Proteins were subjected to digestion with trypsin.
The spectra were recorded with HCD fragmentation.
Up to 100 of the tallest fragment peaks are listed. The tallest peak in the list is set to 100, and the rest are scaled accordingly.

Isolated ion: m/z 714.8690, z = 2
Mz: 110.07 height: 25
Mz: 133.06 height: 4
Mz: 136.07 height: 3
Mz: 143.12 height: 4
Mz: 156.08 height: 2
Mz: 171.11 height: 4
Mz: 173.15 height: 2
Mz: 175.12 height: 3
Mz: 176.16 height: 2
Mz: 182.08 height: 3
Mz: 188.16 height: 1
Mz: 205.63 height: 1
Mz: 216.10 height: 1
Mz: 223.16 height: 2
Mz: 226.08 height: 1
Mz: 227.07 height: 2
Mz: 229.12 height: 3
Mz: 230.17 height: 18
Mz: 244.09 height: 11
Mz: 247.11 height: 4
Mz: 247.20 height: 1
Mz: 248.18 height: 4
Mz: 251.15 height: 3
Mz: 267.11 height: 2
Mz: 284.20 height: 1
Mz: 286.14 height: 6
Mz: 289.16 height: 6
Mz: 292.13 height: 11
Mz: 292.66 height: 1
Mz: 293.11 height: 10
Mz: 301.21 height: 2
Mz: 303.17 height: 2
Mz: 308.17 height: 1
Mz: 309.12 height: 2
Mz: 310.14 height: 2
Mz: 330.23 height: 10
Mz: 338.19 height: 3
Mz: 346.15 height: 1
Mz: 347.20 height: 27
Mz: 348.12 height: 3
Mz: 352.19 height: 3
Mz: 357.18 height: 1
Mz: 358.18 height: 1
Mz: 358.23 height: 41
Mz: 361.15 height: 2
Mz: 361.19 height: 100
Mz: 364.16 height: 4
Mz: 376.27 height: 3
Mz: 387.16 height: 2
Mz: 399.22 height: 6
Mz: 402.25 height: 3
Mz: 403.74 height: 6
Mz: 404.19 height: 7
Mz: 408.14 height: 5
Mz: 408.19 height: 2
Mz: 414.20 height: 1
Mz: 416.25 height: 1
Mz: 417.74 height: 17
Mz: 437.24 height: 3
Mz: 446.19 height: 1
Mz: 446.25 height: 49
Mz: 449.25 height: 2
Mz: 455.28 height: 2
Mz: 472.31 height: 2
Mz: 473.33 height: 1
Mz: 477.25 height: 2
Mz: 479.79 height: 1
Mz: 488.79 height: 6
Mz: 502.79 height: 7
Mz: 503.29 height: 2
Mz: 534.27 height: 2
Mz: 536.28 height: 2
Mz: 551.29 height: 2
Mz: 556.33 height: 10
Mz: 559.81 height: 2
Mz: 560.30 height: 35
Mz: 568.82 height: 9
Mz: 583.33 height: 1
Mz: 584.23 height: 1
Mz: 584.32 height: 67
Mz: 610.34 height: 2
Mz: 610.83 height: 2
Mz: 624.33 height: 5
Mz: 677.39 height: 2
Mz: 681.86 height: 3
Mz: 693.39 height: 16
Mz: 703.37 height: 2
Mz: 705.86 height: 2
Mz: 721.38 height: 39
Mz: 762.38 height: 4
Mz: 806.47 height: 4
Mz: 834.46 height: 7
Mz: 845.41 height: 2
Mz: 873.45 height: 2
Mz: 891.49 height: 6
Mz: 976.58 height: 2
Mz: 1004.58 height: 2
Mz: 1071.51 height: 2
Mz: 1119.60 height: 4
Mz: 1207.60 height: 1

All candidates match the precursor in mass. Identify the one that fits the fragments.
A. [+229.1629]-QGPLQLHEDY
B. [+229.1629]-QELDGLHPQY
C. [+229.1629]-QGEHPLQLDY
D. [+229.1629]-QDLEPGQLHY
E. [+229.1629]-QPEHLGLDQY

E: [+229.1629]-QPEHLGLDQY.

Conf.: near certain, 99%
Assignments: 182.08 y1, 310.14 y2, 845.41 y7, 1071.51 y9, 358.23 b1, 455.28 b2, 584.32 b3, 721.38 b4, 834.46 b5, 417.74 b5^2, 891.49 b6, 446.25 b6^2, 1004.58 b7, 502.79 b7^2, 1119.60 b8, 560.30 b8^2, 624.33 b9^2, 292.13 y2-H2O, 293.11 y2-NH3, 408.14 y3-NH3, 703.37 b4-H2O, 437.24 b6-H2O^2, 330.23 a1, 556.33 a3, 693.39 a4, 806.47 a5, 976.58 a7, 705.86 precursor-H2O^2, 143.12 int LG-CO, 171.11 int LG, 216.10 int DQ-CO, 223.16 int HL-CO, 229.12 int LD, 244.09 int DQ, 251.15 int HL, 267.11 int EH, 284.20 int LGL, 286.14 int GLD, 308.17 int HLG, 357.18 int LDQ, 364.16 int PEH, 399.22 int LGLD, 414.20 int GLDQ, 477.25 int PEHL, 534.27 int PEHLG, 110.07 imm(H), 136.07 imm(Y), 230.17 whole tag